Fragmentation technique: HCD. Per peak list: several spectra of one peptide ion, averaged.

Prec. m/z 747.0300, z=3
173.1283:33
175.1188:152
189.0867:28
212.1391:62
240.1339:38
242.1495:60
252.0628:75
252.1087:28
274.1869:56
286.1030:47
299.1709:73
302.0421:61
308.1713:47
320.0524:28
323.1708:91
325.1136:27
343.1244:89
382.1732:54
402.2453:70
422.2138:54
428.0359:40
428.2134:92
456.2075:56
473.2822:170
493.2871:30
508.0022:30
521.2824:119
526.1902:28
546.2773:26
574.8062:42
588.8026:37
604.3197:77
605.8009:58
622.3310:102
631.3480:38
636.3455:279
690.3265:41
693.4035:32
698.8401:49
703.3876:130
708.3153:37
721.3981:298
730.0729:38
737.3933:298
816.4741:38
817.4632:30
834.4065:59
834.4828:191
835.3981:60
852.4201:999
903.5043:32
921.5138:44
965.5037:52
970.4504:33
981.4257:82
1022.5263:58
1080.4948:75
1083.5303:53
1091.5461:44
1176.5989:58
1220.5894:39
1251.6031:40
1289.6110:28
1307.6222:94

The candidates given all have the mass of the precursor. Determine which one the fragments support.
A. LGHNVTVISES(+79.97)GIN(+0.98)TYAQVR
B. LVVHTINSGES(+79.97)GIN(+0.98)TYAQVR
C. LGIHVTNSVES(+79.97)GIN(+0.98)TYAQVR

Option A.

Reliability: 98%
Assignments:
y1 175.1188
y2 274.1869
y3 402.2453
y4 473.2822
y5 636.3455
y6 737.3933
y7 852.4201
y8 965.5037
y9 1022.5263
y18³⁺ 690.3265
b3 308.1713
b4 422.2138
b5 521.2824
b6 622.3310
b7 721.3981
b8 834.4828
b9 921.5138
y7-H2O 834.4065
y7-NH3 835.3981
y10-H3PO4 1091.5461
y10-H3PO4²⁺ 546.2773
y11-H3PO4 1220.5894
y12-H3PO4 1307.6222
b6-H2O 604.3197
b7-H2O 703.3876
b8-H2O 816.4741
b8-NH3 817.4632
b9-H2O 903.5043
b12-H3PO4 1176.5989
b12-H3PO4²⁺ 588.8026
a5 493.2871
a7 693.4035
int HN 252.1087
int AQV 299.1709